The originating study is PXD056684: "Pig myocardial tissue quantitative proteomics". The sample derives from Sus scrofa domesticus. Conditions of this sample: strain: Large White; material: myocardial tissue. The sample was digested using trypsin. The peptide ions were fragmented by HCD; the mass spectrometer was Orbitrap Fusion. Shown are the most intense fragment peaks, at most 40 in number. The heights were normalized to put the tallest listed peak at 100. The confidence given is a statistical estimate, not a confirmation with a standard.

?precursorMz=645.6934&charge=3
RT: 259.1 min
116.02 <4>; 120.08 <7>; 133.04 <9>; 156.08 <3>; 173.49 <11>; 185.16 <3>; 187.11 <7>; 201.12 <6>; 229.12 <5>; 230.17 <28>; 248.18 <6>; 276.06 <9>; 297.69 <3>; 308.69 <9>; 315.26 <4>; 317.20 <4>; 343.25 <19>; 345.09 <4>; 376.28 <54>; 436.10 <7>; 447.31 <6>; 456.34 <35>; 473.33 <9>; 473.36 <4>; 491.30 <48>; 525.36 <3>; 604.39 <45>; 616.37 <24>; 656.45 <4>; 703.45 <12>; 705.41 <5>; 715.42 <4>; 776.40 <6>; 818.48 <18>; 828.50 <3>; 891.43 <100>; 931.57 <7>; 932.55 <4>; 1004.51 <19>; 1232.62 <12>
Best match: (tmt)-LIC(cam)C(cam)DILDVLDK(tmt) (prob. 99%)
Error: -2.0 ppm
Explained intensity: 82%
Residues the ladder does not order: none
Peak identities:
ion	m/z
imm(C(cam))	133.04
internal-DI-28	201.12
internal-DI	229.12
cleaved tag	230.17
internal-C(cam)D	276.06
a1	315.26
b1	343.25
y1	376.28
internal-C(cam)C(cam)D	436.10
b2	456.34
y2	491.30
y3	604.39
b3	616.37
y4	703.45
b4	776.40
y5	818.48
b5	891.43
y6	931.57
b6	1004.51
b8	1232.62